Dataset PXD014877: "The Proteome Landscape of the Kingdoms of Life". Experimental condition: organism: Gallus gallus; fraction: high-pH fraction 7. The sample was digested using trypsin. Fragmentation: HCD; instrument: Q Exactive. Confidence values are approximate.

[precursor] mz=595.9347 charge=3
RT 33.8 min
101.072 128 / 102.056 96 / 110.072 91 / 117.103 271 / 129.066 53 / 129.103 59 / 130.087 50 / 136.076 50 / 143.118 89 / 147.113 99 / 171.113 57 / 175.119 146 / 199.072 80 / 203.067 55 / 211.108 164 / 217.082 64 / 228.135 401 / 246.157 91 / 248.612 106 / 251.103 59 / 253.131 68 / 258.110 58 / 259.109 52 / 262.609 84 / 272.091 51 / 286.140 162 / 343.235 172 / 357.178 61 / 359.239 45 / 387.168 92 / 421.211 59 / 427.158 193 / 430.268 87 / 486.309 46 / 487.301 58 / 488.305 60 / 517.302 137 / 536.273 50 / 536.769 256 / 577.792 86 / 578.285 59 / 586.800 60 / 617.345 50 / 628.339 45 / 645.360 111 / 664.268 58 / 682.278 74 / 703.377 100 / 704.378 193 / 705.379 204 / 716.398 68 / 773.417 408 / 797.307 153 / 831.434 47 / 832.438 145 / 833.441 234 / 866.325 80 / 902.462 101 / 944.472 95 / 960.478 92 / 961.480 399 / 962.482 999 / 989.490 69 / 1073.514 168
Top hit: HSDSPASDSEGAQSSPVK, 0.99
Modifications: none
Molecular formula: C71H112N22O32
Precursor mass error: +0.5 ppm
Matched intensity: 30%
Bond coverage: 12 of 17
Protein match: Serine/threonine-protein phosphatase 4 regulatory subunit 2 (PPP4R2, Q5ZMU6)
Species: Gallus gallus
Precursor neutral mass: 1784.782 Da
Order not fixed by the main ion series: H1-S4, A6-S7, P16-V17
Identified fragments:
773.42  y8
427.16  b4
343.24  y3
797.31  b8
517.30  y5
101.07  Imm-Q
645.36  y6
902.46  y9
147.11  y1
102.06  Imm-E
110.07  Imm-H
430.27  y4
262.61  b5(2+)
866.33  b9-H2O
682.28  b7
989.49  y10
716.40  y7
129.10  y1-H2O
258.11  internal-EGA
664.27  b7-H2O
130.09  y1-NH3
628.34  y6-NH3